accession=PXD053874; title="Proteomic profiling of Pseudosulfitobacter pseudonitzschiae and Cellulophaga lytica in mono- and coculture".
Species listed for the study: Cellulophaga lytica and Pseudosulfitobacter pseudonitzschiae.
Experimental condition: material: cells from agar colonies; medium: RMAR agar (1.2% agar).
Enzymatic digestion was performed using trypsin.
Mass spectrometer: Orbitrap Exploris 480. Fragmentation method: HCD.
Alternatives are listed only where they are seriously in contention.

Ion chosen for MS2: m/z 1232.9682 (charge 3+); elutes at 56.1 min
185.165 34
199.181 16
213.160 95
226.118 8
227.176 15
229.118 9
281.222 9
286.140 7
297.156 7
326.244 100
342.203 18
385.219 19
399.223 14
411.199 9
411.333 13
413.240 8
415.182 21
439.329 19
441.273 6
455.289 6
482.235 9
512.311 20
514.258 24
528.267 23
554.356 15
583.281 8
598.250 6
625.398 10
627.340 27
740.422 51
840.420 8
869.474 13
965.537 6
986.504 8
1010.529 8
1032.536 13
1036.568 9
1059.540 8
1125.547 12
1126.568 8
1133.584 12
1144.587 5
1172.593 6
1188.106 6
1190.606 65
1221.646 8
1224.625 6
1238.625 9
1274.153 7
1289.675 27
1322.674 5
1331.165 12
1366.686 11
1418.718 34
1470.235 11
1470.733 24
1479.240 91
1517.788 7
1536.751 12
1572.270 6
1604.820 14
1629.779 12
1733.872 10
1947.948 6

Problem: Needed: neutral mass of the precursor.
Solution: Evaluating 3 × (m/z − 1.00728) gives 3695.883 Da.

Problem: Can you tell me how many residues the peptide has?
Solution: 35 amino acid residues.

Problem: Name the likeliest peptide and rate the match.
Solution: VLLIDADPQANATSGLGIDVESVEVGTYELLEHTK
Conf.: 99%

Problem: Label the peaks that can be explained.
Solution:
185.165,a2
199.181,LL-CO internal
213.160,b2
226.118,PQ internal
227.176,LL internal
229.118,ID internal
286.140,GID internal
297.156,PQA internal
326.244,b3
342.203,LID internal
385.219,y3
399.223,LGID internal
411.199,PQAN internal
411.333,a4
413.240,LIDA internal
415.182,IDAD internal
439.329,b4
455.289,LLID internal
482.235,PQANA internal
514.258,y4
554.356,b5
583.281,PQANAT internal
625.398,b6
627.340,y5
740.422,b7
869.474,y7
965.537,b9
1032.536,y8
1036.568,b10
1059.540,y19 2+
1133.584,y9
1144.587,y21 2+
1172.593,y10-H2O
1188.106,y22 2+
1190.606,y10
1221.646,b12
1238.625,y23 2+
1274.153,y24 2+
1289.675,y11
1331.165,y25 2+
1366.686,y26 2+
1418.718,y12
1470.235,y28-H2O 2+
1470.733,y28-NH3 2+
1479.240,y28 2+
1517.788,y13
1536.751,y29 2+
1572.270,y30 2+
1604.820,y14
1629.779,y31 2+
1733.872,y15
1947.948,y17